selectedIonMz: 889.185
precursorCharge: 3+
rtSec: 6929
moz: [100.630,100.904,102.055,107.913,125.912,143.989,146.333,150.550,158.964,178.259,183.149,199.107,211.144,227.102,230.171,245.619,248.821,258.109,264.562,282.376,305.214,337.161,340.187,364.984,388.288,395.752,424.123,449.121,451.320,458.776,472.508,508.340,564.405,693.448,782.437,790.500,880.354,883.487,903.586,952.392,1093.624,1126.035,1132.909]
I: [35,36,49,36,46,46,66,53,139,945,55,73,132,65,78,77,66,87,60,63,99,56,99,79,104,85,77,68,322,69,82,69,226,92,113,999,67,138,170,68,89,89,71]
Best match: SFK[TMTpro]DTPLEGLEQLLPELK[TMTpro] 0.90
Mods: a TMTpro tag on K3 and a TMTpro tag on K18
Chemical formula: C110[13C]14H203N23[15N]4O36
Explained intensity: 52%
Bond coverage: 8 of 17
Source protein: Transmembrane protein 143 (Tmem143, Q8VD26)
Organism: Mus musculus
Precursor neutral mass: 2664.533 Da
Stretches of unproven order: S1-D4, P6-L7, E8-L13
Assigned peaks: {"102.055": "imm(E)", "183.149": "int. PL-CO", "199.107": "int. TP", "211.144": "int. PL", "227.102": "int. PE", "258.109": "int. EQ", "305.214": "cleaved tag", "340.187": "int. PLE", "395.752": "y4++", "451.320": "y1+", "564.405": "y2+", "693.448": "y3+", "782.437": "b4+", "790.500": "y4+", "883.487": "b5+", "903.586": "y5+", "1093.624": "b7+"}

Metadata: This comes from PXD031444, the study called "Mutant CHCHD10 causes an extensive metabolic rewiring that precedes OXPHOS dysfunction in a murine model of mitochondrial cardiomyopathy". The sample analysed here came from Mus musculus. Sample conditions: material: heart. Digestion: trypsin. Precursors were fragmented using HCD; instrument: Orbitrap Fusion Lumos.